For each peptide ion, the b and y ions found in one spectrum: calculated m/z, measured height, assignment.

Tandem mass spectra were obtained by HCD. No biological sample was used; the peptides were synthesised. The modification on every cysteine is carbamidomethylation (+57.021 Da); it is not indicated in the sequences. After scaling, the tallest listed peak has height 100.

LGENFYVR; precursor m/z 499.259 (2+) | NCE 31
171.113 (29) <b2>, 175.119 (18) <y1>, 274.187 (18) <y2>
292.663 (1) <y4++>, 300.155 (9) <b3>, 414.198 (4) <b4>
437.251 (42) <y3>, 561.267 (2) <b5>, 584.319 (30) <y4>
698.362 (48) <y5>, 827.405 (33) <y6>, 884.426 (100) <y7>

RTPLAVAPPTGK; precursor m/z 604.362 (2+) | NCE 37
147.113 (8) <y1>, 204.134 (23) <y2>, 258.156 (4) <b2>
305.182 (4) <y3>, 319.703 (7) <b6++>, 355.221 (7) <b7++>
402.235 (22) <y4>, 403.748 (1) <b8++>, 468.293 (4) <b4>
499.287 (68) <y5>, 539.330 (28) <b5>, 570.325 (8) <y6>
638.398 (41) <b6>, 709.436 (100) <b7>, 740.430 (1) <y8>
806.488 (4) <b8>, 950.567 (1) <y10>, 1004.589 (5) <b10>
1061.610 (4) <b11>

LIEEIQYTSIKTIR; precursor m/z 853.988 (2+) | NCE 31
175.119 (13) <y1>, 227.175 (37) <b2>, 288.203 (7) <y2>
356.218 (23) <b3>, 389.251 (12) <y3>, 485.261 (50) <b4>
517.346 (13) <y4>, 555.319 (4) <y9++>, 598.345 (7) <b5>
611.861 (12) <y10++>, 630.430 (8) <y5>, 676.383 (10) <y11++>
717.462 (26) <y6>, 726.403 (7) <b6>, 740.904 (25) <y12++>
797.446 (10) <y13++>, 818.509 (52) <y7>, 889.467 (3) <b7>
981.573 (79) <y8>, 1109.631 (100) <y9>, 1222.715 (40) <y10>
1351.758 (20) <y11>, 1480.801 (21) <y12>

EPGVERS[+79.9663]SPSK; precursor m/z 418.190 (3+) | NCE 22
147.113 (3) <y1>, 234.145 (1) <y2>, 331.198 (6) <y3>
371.168 (16) <y6++>, 418.230 (9) <y4>, 435.689 (89) <y7++>
485.224 (5) <y8++>, 513.734 (100) <y9++>, 562.261 (3) <y10++>
585.228 (1) <y5>

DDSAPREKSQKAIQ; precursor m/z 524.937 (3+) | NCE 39
147.076 (100) <y1>, 231.061 (85) <b2>, 260.160 (29) <y2>
318.093 (30) <b3>, 331.198 (2) <y3>, 389.130 (2) <b4>
459.293 (11) <y4>, 544.315 (3) <y9++>, 557.760 (2) <b10++>
587.351 (4) <y5>, 592.841 (65) <y10++>, 621.807 (8) <b11++>
628.359 (24) <y11++>, 657.326 (19) <b12++>, 671.875 (56) <y12++>
674.383 (6) <y6>, 713.868 (7) <b13++>, 729.389 (15) <y13++>
771.327 (2) <b7>, 899.422 (4) <b8>, 1114.512 (3) <b10>